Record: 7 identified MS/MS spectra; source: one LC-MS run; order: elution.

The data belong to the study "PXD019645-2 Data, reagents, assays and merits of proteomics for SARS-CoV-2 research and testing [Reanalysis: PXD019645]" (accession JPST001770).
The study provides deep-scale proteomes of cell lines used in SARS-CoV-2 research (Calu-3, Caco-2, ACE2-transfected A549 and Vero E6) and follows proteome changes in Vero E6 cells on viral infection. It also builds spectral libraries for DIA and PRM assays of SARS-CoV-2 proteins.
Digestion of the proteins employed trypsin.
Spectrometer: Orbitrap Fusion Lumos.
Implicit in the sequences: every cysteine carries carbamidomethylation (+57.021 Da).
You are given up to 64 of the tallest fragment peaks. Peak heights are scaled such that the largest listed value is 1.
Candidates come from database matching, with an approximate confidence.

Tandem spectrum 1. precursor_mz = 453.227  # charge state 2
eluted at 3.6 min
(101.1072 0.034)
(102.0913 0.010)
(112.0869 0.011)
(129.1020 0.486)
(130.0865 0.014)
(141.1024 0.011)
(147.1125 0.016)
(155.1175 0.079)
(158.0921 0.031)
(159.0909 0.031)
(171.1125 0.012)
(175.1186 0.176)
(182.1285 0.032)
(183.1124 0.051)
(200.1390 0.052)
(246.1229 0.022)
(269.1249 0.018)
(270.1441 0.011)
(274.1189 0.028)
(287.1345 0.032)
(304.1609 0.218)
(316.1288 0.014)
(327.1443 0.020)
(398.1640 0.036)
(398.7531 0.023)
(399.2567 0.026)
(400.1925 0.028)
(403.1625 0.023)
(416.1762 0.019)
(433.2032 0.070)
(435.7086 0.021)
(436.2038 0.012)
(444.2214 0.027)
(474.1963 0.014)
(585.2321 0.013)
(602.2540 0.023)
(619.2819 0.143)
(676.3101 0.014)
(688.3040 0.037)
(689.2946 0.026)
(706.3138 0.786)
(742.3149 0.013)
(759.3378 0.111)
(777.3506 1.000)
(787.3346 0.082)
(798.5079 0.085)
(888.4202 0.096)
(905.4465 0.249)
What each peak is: 175.1186 -> y1; 304.1609 -> y2; 433.2032 -> y3; 619.2819 -> y4; 706.3138 -> y5; 777.3506 -> y6; 200.1390 -> b2; 158.0921 -> y1-NH3; 287.1345 -> y2-NH3; 416.1762 -> y3-NH3; 602.2540 -> y4-NH3; 688.3040 -> y5-H2O; 759.3378 -> y6-H2O; 182.1285 -> b2-H2O; 183.1124 -> b2-NH3; 270.1441 -> b3-NH3; 101.1072 -> a1; 444.2214 -> p-H2O 2+; 905.4465 -> p; 246.1229 -> internal SW-CO; 274.1189 -> internal SW; 316.1288 -> internal WE; 403.1625 -> internal SWE; 474.1963 -> internal ASWE; 112.0869 -> immonium R-NH3; 159.0909 -> immonium W
ID: KASWEER
How sure: firm, 99%

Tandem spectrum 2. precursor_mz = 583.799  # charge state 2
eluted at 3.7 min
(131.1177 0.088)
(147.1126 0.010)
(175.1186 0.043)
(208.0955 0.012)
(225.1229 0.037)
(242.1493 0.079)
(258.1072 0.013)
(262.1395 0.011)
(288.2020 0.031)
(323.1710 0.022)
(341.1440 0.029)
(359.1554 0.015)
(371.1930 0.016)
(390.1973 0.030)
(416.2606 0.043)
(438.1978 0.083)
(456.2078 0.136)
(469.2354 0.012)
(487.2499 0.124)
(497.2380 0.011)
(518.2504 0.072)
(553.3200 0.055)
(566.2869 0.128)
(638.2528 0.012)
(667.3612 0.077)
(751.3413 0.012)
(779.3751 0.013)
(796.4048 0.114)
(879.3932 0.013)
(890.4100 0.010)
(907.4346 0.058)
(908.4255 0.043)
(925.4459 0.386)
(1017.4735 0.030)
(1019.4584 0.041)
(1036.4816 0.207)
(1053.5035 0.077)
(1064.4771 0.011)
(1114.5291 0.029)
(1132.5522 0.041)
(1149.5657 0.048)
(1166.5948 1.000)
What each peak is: 175.1186 -> y1; 288.2020 -> y2; 416.2606 -> y3; 553.3200 -> y4; 667.3612 -> y5; 796.4048 -> y6; 925.4459 -> y7; 1053.5035 -> y8; 242.1493 -> b2; 371.1930 -> b3; 751.3413 -> b6; 879.3932 -> b7; 779.3751 -> y6-NH3; 907.4346 -> y7-H2O; 908.4255 -> y7-NH3; 1036.4816 -> y8-NH3; 518.2504 -> y8-H2O 2+; 225.1229 -> b2-NH3; 1166.5948 -> p; 258.1072 -> internal QE
ID: LQEENHQLR
How sure: firm, 99%

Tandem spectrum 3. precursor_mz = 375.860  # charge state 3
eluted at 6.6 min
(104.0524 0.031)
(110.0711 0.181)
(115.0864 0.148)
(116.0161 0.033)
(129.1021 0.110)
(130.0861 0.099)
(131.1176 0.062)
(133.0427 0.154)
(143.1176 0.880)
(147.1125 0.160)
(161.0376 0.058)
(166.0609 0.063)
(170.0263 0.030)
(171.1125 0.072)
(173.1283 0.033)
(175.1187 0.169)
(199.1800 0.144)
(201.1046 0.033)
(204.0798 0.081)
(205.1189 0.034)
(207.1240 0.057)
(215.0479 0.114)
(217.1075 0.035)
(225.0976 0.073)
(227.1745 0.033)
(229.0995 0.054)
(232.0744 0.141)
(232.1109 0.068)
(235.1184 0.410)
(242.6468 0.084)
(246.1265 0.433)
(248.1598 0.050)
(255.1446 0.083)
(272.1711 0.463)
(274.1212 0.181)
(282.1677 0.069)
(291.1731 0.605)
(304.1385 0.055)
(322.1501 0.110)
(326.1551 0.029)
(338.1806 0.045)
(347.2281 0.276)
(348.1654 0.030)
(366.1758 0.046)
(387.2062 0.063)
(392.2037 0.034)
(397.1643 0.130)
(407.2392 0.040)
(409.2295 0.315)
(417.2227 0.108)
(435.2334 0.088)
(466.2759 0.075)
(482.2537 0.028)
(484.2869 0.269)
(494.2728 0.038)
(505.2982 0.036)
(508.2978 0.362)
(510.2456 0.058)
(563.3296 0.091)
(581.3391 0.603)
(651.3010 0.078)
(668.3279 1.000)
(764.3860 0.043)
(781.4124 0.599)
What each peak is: 175.1187 -> y1; 272.1711 -> y2; 409.2295 -> y3; 205.1189 -> y3 2+; 508.2978 -> y4; 668.3279 -> y5; 781.4124 -> y6; 232.0744 -> b2; 255.1446 -> y2-NH3; 392.2037 -> y3-NH3; 651.3010 -> y5-NH3; 326.1551 -> y5-NH3 2+; 764.3860 -> y6-NH3; 204.0798 -> a2; 387.2062 -> internal CIL; 397.1643 -> internal CVH; 510.2456 -> internal LCVH; 110.0711 -> immonium H; 133.0427 -> immonium C(cam)
ID: ACILCVHPR
How sure: firm, 99%

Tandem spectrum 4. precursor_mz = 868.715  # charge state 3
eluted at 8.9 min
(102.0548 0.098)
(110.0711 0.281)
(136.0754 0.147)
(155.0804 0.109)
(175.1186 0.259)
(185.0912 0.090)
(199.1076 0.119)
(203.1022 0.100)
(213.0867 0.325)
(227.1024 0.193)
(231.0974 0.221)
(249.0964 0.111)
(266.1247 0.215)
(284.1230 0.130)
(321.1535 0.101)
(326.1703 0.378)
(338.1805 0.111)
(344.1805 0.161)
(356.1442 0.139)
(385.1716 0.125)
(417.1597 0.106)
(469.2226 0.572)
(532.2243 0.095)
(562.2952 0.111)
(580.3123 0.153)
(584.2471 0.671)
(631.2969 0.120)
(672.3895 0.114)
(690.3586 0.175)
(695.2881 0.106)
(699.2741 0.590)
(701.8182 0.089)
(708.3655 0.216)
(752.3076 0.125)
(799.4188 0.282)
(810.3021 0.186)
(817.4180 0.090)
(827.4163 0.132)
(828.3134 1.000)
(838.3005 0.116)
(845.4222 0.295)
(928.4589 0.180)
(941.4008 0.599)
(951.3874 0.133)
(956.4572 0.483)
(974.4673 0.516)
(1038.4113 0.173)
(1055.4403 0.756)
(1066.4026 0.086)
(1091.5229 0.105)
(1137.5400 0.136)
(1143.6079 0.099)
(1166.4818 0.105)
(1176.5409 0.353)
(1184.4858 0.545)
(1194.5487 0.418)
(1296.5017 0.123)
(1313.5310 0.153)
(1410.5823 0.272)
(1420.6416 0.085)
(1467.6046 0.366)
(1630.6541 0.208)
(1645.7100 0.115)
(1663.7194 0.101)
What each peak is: 175.1186 -> y1; 338.1805 -> y2; 469.2226 -> y3; 584.2471 -> y4; 699.2741 -> y5; 828.3134 -> y6; 941.4008 -> y7; 1055.4403 -> y8; 1184.4858 -> y9; 1313.5310 -> y10; 1410.5823 -> y11; 1467.6046 -> y12; 1630.6541 -> y13; 231.0974 -> b2; 344.1805 -> b3; 580.3123 -> b5; 708.3655 -> b6; 845.4222 -> b7; 974.4673 -> b8; 1137.5400 -> b9; 1194.5487 -> b10; 1420.6416 -> b12; 1663.7194 -> b14; 321.1535 -> y2-NH3; 810.3021 -> y6-H2O; 1038.4113 -> y8-NH3; 1166.4818 -> y9-H2O; 1296.5017 -> y10-NH3; 213.0867 -> b2-H2O; 326.1703 -> b3-H2O; 562.2952 -> b5-H2O; 690.3586 -> b6-H2O; 827.4163 -> b7-H2O; 956.4572 -> b8-H2O; 1176.5409 -> b10-H2O; 701.8182 -> b12-H2O 2+; 1645.7100 -> b14-H2O; 102.0548 -> a1; 203.1022 -> a2; 155.0804 -> internal GP; 199.1076 -> internal PE-CO; 227.1024 -> internal PE; 266.1247 -> internal HQ; 284.1230 -> internal GPE; 356.1442 -> internal PEE; 532.2243 -> internal HQHE; 110.0711 -> immonium H; 136.0754 -> immonium Y
ID: ETIVHQHEYGPEENLEDDMYR
How sure: firm, 99%

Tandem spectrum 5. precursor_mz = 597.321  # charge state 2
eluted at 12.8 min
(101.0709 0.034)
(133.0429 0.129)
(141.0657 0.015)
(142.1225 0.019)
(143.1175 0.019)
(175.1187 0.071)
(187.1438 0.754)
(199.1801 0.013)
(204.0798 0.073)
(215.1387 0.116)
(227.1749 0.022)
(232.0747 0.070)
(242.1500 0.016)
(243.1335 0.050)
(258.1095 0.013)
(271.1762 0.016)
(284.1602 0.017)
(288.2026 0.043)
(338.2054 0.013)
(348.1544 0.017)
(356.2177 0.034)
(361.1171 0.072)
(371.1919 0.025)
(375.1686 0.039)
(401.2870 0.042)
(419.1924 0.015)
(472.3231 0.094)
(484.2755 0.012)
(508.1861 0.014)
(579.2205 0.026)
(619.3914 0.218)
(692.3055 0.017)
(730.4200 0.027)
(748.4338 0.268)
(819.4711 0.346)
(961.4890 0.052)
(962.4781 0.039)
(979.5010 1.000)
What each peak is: 175.1187 -> y1; 288.2026 -> y2; 401.2870 -> y3; 472.3231 -> y4; 619.3914 -> y5; 748.4338 -> y6; 819.4711 -> y7; 979.5010 -> y8; 215.1387 -> b2; 375.1686 -> b3; 271.1762 -> y2-NH3; 730.4200 -> y6-H2O; 961.4890 -> y8-H2O; 962.4781 -> y8-NH3; 187.1438 -> a2; 199.1801 -> internal IL-CO; 204.0798 -> internal CA-CO; 227.1749 -> internal IL; 232.0747 -> internal CA; 348.1544 -> internal AEF; 361.1171 -> internal CAE; 419.1924 -> internal AEFA; 508.1861 -> internal CAEF; 133.0429 -> immonium C(cam)
ID: TICAEFAILR
How sure: firm, 99%

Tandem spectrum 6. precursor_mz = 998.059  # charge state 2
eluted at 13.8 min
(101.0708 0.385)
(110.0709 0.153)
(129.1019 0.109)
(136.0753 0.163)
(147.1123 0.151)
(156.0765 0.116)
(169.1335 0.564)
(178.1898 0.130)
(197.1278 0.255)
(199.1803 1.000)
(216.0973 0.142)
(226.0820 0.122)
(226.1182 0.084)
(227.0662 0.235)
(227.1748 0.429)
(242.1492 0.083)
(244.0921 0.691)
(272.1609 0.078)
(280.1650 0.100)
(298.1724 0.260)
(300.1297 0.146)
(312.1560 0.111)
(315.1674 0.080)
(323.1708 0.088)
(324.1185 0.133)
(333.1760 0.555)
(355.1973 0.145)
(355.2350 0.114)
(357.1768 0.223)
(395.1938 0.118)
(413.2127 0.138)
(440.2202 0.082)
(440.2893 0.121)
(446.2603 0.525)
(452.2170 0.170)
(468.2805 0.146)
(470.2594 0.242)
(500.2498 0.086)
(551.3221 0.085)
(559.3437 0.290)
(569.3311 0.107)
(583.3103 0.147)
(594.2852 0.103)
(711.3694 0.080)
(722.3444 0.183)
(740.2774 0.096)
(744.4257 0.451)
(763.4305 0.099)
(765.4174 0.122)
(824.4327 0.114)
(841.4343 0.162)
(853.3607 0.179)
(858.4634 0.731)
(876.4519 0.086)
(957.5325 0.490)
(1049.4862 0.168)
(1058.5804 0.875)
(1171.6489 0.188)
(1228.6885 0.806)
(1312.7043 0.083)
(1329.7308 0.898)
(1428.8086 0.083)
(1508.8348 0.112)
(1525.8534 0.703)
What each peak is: 147.1123 -> y1; 333.1760 -> y3; 446.2603 -> y4; 559.3437 -> y5; 744.4257 -> y7; 858.4634 -> y8; 957.5325 -> y9; 1058.5804 -> y10; 1228.6885 -> y12; 1329.7308 -> y13; 1428.8086 -> y14; 1525.8534 -> y15; 763.4305 -> y15 2+; 227.1748 -> b2; 355.2350 -> b3; 470.2594 -> b4; 129.1019 -> y1-H2O; 315.1674 -> y3-H2O; 841.4343 -> y8-NH3; 1312.7043 -> y13-NH3; 1508.8348 -> y15-NH3; 876.4519 -> y17-NH3 2+; 199.1803 -> a2; 169.1335 -> internal PV-CO; 197.1278 -> internal PV; 216.0973 -> internal QD-CO; 242.1492 -> internal IQ; 244.0921 -> internal QD; 272.1609 -> internal TGL; 280.1650 -> internal PVT-H2O; 298.1724 -> internal PVT; 300.1297 -> internal NGQ; 312.1560 -> internal DPV; 355.1973 -> internal PVTG; 357.1768 -> internal IQD; 413.2127 -> internal NGQI; 468.2805 -> internal PVTGL; 569.3311 -> internal PVTGLT; 101.0708 -> immonium Q
ID: LIQDPVTGLTVNGQIIGEK
How sure: firm, 99%

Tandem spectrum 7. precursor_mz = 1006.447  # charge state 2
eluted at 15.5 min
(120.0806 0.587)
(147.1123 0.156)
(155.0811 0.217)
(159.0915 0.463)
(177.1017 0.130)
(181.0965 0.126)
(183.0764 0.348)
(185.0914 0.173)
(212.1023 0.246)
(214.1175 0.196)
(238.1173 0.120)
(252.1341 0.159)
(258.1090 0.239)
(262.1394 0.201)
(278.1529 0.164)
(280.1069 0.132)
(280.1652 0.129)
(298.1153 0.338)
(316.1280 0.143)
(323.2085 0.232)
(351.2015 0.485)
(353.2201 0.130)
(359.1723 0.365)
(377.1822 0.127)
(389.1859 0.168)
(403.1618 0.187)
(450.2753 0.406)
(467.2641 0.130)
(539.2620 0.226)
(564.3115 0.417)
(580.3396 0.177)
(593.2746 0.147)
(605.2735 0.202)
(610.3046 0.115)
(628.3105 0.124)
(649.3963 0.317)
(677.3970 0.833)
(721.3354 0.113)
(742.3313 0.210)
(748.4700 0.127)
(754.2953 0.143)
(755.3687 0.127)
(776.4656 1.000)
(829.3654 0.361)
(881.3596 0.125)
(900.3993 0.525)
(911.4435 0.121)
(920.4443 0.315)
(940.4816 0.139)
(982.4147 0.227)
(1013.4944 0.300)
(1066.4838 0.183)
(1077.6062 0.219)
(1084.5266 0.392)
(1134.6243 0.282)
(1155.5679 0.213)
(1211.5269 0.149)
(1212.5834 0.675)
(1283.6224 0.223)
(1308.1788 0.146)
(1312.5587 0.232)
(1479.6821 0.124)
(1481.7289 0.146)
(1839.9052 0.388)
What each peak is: 147.1123 -> y1; 278.1529 -> y2; 593.2746 -> y4; 721.3354 -> y6; 881.3596 -> y7; 982.4147 -> y8; 1211.5269 -> y10; 1312.5587 -> y11; 316.1280 -> b2; 403.1618 -> b3; 389.1859 -> y3-H2O; 298.1153 -> b2-H2O; 159.0915 -> immonium W
ID: (ac)-SWSPSLTTQTCGAWEMK
How sure: firm, 99%